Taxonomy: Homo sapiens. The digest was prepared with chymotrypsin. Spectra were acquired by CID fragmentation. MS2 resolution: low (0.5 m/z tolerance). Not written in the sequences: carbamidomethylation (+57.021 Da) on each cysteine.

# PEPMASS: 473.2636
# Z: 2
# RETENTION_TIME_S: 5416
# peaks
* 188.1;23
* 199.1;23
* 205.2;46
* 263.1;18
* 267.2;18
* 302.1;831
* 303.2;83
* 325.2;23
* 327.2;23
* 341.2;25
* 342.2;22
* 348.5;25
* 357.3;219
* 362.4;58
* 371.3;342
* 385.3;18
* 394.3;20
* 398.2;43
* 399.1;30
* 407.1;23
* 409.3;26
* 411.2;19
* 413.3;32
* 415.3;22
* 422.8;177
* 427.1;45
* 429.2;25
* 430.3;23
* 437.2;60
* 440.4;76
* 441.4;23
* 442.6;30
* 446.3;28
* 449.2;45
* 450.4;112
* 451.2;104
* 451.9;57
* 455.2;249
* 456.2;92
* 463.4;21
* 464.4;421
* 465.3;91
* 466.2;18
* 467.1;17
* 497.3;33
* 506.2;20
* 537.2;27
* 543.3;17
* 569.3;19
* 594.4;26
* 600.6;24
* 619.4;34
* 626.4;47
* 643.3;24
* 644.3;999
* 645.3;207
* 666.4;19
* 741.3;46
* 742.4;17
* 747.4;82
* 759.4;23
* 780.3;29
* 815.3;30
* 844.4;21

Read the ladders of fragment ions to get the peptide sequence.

The precursor sits at m/z 473.2636 with charge 2+, so the neutral mass is 944.513 Da.

y series (read from the C-terminus; start 19.018, water plus a proton):
y1 205.2: +186.2 = W
y2 302.1: +96.9 = P
y3 449.2: +147.1 = F
y5 619.4: +170.2 = a gap (could be A + V, or G + L/I, in either order)
y6 747.4: +128.0 = K/Q
y7 844.4: +97.0 = P
From the last y ion to the whole peptide (MH+): 101.1 = T

b ladder, starting at 1.007 for a proton, read from the N-terminus:
b2 199.1: +198.1 = a gap (could be P + T, or V + V, in either order)
b3 327.2: +128.1 = K/Q
b4 440.4: +113.2 = L/I
b5 497.3: +56.9 = G
b6 644.3: +147.0 = F
b7 741.3: +97.0 = P
MH+ - H2O - last b ion: 186.2 = W

Assigned peptide TPKIGFPW, theoretical mass 944.512 Da. Telling L from I or K from Q takes more than these masses.

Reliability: near certain, 99%
Fragment matches: 205.2 y1; 302.1 y2; 449.2 y3; 619.4 y5; 747.4 y6; 844.4 y7; 422.8 y7(2+); 199.1 b2; 327.2 b3; 440.4 b4; 497.3 b5; 644.3 b6; 741.3 b7; 371.3 b7(2+); 626.4 b6-18; 464.4 precursor-18(2+); 441.4 b4 13C; 645.3 b6 13C; 742.4 b7 13C